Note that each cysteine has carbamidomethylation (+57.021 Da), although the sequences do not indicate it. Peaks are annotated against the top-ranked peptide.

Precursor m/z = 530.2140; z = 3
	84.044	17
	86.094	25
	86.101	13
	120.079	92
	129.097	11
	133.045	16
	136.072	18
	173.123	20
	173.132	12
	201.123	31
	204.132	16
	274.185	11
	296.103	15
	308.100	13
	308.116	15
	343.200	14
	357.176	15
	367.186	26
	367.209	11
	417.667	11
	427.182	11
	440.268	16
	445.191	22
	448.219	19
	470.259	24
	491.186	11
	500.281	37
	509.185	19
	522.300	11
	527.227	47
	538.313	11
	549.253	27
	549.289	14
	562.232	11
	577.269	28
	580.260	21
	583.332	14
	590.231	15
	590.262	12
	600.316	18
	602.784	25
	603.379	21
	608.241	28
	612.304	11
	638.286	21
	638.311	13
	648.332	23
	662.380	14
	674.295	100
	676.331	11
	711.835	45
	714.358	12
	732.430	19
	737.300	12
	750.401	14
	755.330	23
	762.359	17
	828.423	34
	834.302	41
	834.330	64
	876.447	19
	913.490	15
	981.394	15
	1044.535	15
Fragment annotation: {"y2": 204.132, "y4": 527.227, "y5": 674.295, "y6": 834.330, "y6^2": 417.667, "y7": 981.394, "b2": 201.123, "b4": 445.191, "b6": 755.330, "b4-H2O": 427.182, "imm E-H2O": 84.044, "imm F": 120.079}
Putative peptide: TVEDYFCFCYGK
Probability correct: 99%
Mods: only the fixed ones
Elemental formula: C72H97N15O22S2
Calculated monoisotopic mass: 1587.6374 Da
Precursor mass error: -10.8 ppm
Intensity explained: 32%
Bonds covered: 7 of 11
Species: Homo sapiens
Measured neutral mass: 1587.620 Da
Residues whose order the peaks leave open: T1-V2, E3-D4, C9-Y10, G11-K12

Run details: The biological source of the sample is Homo sapiens. Recorded for this sample: strain: 201B7 induced pluripotent stem cell line (passage 32); material: cell lysate tryptic digest. The protease here was trypsin. Spectra from TripleTOF 5600.